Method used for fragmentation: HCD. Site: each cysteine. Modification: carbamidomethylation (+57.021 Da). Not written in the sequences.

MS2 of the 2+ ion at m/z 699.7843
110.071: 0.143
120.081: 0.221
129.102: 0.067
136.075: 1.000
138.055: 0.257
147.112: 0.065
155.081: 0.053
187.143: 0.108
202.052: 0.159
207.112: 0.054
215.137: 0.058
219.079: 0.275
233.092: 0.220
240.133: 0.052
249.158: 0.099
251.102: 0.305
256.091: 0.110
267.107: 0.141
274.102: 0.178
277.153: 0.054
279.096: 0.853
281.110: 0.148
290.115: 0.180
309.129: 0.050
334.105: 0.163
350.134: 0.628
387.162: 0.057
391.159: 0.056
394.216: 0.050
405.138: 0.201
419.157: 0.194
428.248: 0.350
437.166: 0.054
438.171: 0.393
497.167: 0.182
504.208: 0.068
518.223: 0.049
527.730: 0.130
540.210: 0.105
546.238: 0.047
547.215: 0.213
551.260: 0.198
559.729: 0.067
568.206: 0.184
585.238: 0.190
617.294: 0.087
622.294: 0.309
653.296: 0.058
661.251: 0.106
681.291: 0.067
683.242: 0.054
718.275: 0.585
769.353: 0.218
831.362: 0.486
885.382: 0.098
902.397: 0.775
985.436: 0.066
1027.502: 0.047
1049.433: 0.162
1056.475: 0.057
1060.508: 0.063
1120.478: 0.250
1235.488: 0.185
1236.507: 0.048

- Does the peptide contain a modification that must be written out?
  Yes, the peptide has oxidation on M4.

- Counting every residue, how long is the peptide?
  12 residues long.

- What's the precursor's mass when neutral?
  Subtract 1.00728 from the m/z and multiply the result by 2: 1397.554 Da.

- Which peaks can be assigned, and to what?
  281.110: y2 | 547.215: y4 | 661.251: y5 | 718.275: y6 | 831.362: y7 | 902.397: y8 | 1049.433: y9 | 1120.478: y10 | 1235.488: y11 | 279.096: b2 | 350.134: b3 | 497.167: b4 | 568.206: b5 | 681.291: b6 | 559.729: b10++ | 985.436: y9-CH4SO | 1056.475: y10-CH4SO | 504.208: b5-CH4SO | 617.294: b6-CH4SO | 251.102: a2 | 540.210: a5 | 653.296: a6 | 219.079: int(AM[Oxidation]) | 267.107: int(HE) | 290.115: int(AM[Oxidation]A) | 309.129: int(GNH) | 334.105: int(DAM[Oxidation]) | 438.171: int(GNHE) | 110.071: imm(H) | 120.081: imm(F) | 136.075: imm(Y)

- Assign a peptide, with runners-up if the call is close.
  YDAM[Oxidation]ALGNHEFD
How sure: almost certain

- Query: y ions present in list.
  y2, y4, y5, y6, y7, y8, y9, y10 and y11.

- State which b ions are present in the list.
  b2, b3, b4, b5, b6 and b10.

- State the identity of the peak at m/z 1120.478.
  The signal at m/z 1120.478 is annotated y10: the last 10 residues (AMALGNHEFD), charge 1+.